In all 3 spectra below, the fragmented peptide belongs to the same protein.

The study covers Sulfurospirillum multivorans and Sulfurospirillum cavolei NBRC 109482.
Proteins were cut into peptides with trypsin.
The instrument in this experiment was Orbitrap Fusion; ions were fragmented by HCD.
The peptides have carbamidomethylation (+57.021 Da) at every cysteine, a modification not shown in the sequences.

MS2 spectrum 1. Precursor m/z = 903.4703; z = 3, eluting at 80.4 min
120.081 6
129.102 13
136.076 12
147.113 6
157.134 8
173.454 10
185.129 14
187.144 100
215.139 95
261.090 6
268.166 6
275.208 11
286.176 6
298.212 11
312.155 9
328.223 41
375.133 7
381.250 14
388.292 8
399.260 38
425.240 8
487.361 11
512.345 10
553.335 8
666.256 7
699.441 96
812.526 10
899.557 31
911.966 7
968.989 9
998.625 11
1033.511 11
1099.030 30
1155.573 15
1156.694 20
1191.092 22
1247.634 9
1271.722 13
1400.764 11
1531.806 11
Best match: TLIAIMENYQMEDGTVSIPDVLKK
Certainty: almost certain, 99%
Assignments: 187.144 (a2); 699.441 (y6); 215.139 (b2); 328.223 (b3); 399.260 (b4); 899.557 (y8); 1099.030 (y19(2+)); 1191.092 (y21(2+)); 1156.694 (y11); 1155.573 (y20(2+)); 185.129 (internal IA); 381.250 (b4-H2O); 1271.722 (y12); 129.102 (y1-H2O); 136.076 (Y immonium); 998.625 (y9); 1033.511 (y18(2+)); 487.361 (y4); 1531.806 (y14); 275.208 (y2); 298.212 (internal LIA); 1400.764 (y13); 812.526 (y7); 512.345 (b5); 1247.634 (y22(2+)); 312.155 (internal PDV); 968.989 (y17(2+)); 157.134 (internal IA-CO); 553.335 (internal PDVLK); 388.292 (y3); 425.240 (internal IPDV); 375.133 (internal MEN); 911.966 (y16(2+)); 147.113 (y1); 261.090 (internal ME)

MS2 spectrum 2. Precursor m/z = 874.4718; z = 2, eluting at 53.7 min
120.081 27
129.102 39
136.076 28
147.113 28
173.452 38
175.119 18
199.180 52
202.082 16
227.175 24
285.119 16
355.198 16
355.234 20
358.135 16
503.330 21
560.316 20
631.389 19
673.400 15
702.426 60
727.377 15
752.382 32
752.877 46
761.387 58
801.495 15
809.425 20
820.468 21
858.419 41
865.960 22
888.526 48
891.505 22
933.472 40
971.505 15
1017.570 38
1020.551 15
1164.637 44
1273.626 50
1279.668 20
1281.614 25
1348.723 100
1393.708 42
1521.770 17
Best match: LIQNDFESVAQSLRK
Certainty: almost certain, 99%
Assignments: 702.426 (y6); 761.387 (y13(2+)); 199.180 (a2); 888.526 (y8); 752.877 (y13-NH3(2+)); 1164.637 (y10); 1393.708 (y12); 129.102 (y1-H2O); 1017.570 (y9); 752.382 (y13-H2O(2+)); 147.113 (y1); 120.081 (F immonium); 227.175 (b2); 865.960 (parent-NH3(2+)); 503.330 (y4); 1279.668 (y11); 355.234 (b3); 631.389 (y5); 1521.770 (y13); 358.135 (internal QND); 801.495 (y7)

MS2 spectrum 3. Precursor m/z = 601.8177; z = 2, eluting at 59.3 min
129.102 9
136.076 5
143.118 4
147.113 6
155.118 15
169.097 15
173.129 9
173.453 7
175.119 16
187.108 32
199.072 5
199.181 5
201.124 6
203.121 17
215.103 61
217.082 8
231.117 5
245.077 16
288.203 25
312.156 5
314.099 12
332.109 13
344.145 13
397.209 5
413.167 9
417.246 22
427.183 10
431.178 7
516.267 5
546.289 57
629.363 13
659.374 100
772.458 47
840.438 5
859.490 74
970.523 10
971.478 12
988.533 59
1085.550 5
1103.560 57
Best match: VDESLLEELR
Certainty: almost certain, 99%
Assignments: 659.374 (y5); 859.490 (y7); 215.103 (b2); 988.533 (y8); 546.289 (y4); 1103.560 (y9); 772.458 (y6); 187.108 (a2); 288.203 (y2); 417.246 (y3); 175.119 (y1); 245.077 (internal DE); 332.109 (internal DES); 344.145 (b3); 314.099 (internal DES-H2O); 970.523 (y8-H2O); 413.167 (b4-H2O); 173.129 (internal SL-CO); 217.082 (internal ES); 431.178 (b4); 201.124 (internal SL); 1085.550 (y9-H2O); 199.072 (internal ES-H2O)

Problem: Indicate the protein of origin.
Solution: Serine--tRNA ligase (serS, A0AA86DYW1, Sulfurospirillum multivorans).

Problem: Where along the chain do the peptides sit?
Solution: LIQNDFESVAQSLRK (6-20), VDESLLEELR (23-32), TLIAIMENYQMEDGTVSIPDVLKK (389-412).

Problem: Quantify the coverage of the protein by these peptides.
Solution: Of the 414 residues in the protein, the peptides cover 49, or 12%.